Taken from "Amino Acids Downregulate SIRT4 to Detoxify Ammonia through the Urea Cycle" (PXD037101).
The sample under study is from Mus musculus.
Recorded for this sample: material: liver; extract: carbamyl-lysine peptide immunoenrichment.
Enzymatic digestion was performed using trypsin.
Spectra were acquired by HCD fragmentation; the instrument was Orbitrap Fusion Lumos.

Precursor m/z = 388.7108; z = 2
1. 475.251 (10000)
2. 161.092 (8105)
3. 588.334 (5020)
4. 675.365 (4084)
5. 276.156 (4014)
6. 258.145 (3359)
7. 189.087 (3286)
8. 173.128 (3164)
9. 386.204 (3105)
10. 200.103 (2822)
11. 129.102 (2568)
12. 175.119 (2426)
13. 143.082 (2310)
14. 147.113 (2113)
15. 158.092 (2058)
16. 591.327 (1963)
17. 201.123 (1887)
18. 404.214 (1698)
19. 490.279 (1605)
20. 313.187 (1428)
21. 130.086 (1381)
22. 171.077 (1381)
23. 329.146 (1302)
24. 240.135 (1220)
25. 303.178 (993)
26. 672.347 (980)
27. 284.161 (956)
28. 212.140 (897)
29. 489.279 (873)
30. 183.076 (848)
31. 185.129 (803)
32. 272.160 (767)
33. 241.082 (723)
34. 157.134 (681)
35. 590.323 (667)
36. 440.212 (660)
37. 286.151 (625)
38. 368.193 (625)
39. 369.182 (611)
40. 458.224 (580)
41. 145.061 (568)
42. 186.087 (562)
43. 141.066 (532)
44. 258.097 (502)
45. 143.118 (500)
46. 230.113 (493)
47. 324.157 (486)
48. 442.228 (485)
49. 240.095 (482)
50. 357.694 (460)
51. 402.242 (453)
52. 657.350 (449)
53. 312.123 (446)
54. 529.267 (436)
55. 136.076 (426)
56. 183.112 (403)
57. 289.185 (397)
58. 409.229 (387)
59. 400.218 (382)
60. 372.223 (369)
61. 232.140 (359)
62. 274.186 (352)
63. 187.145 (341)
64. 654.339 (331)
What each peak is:
147.11,y1
276.16,y2
404.21,y3
475.25,y4
588.33,y5
675.37,y6
189.09,b2
129.10,y1-H2O
130.09,y1-NH3
258.15,y2-H2O
386.20,y3-H2O
458.22,y4-NH3
657.35,y6-H2O
171.08,b2-H2O
284.16,b3-H2O
161.09,a2
157.13,LA-CO internal
173.13,SL-CO internal
183.11,SL-H2O internal
185.13,LA internal
200.10,AQ internal
201.12,SL internal
272.16,SLA internal
313.19,LAQ internal
329.15,AQE internal
400.22,SLAQ internal
442.23,LAQE internal
Proposed peptide: TSLAQEK (prob. 99%)
Modifications: none; Formula: C32H57N9O13; Theoretical neutral mass: 775.4076 Da; Intensity explained: 70%; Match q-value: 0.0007; Measured neutral mass: 775.407 Da